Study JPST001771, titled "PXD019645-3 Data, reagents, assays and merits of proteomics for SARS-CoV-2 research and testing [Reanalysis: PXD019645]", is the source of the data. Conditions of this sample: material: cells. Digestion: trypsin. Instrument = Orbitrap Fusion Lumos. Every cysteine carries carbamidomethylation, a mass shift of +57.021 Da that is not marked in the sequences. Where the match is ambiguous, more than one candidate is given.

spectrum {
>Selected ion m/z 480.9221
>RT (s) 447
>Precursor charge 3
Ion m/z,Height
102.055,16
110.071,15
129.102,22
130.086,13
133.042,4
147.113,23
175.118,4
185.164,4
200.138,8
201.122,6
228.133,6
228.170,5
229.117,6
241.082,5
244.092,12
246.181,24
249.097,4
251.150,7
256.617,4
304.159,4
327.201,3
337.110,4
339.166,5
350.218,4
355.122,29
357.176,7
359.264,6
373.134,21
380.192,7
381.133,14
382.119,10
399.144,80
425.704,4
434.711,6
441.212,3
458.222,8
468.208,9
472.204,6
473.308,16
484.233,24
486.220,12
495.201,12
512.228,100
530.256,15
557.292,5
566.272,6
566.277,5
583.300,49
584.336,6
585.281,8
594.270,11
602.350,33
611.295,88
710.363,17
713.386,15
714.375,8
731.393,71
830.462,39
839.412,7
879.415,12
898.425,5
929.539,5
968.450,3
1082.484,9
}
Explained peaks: y1 at 147.11, y2 at 246.18, y3 at 359.26, y4 at 473.31, y5 at 602.35, y6 at 731.39, y7 at 830.46, b3 at 399.14, b4 at 512.23, b4++ at 256.62, b5 at 611.30, b6 at 710.36, b7 at 839.41, b8 at 968.45, b9 at 1082.48, y1-H2O at 129.10, y1-NH3 at 130.09, y2-H2O at 228.17, y5-H2O at 584.34, y6-H2O at 713.39, b3-H2O at 381.13, a1 at 133.04, a4 at 484.23, a5 at 583.30, internal-NI-CO at 200.14, internal-VE-CO at 201.12, internal-NI at 228.13, internal-VE at 229.12, internal-EN at 244.09, internal-HL at 251.15, internal-NIV at 327.20, internal-ENI-H2O at 339.17, internal-HLV at 350.22, internal-EEN-H2O at 355.12, internal-ENI at 357.18, internal-EEN at 373.13, internal-VEEN at 472.20, internal-EENI at 486.22, imm. E at 102.06, imm. H at 110.07
Match: CTHLVVEENIVK
Reliability: 0.99
Alternative assignments: none in contention
PTMs: only the fixed ones
Chemical formula: C62H105N17O20S
Theoretical neutral mass: 1439.7443 Da
Bonds covered: 9 of 11
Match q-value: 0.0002
Precursor neutral mass: 1439.744 Da
Order taken from the database: C1-H3